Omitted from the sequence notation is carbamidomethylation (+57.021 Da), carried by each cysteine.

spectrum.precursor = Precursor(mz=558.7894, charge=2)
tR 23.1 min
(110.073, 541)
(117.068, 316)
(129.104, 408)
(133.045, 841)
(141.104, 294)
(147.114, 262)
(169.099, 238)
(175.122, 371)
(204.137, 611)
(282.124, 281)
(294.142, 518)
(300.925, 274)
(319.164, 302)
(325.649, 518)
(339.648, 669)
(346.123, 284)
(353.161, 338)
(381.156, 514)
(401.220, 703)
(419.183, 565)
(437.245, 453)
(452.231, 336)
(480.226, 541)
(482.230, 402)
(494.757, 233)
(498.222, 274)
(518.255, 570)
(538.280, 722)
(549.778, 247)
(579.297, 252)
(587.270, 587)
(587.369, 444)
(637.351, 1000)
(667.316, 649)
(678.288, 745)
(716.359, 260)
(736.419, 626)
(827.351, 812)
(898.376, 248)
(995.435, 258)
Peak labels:
* 175.122 = y1
* 401.220 = y3
* 538.280 = y4
* 637.351 = y5
* 736.419 = y6
* 437.245 = y7(2+)
* 494.757 = y8(2+)
* 381.156 = b4
* 480.226 = b5
* 579.297 = b6
* 716.359 = b7
* 353.161 = a4
* 452.231 = a5
* 549.778 = p-H2O(2+)
* 110.073 = imm H
Putative IDs: {"GADHVVHPER": "near certain"}
PTMs: none; Molecular formula: C47H73N17O15; Mass error: +15.2 ppm; Bond coverage: 7 of 9; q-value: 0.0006; Neutral mass: 1115.564 Da

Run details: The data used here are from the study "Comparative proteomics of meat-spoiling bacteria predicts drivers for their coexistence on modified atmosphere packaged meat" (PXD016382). Digest: trypsin. Instrument: Q Exactive HF-X, HCD.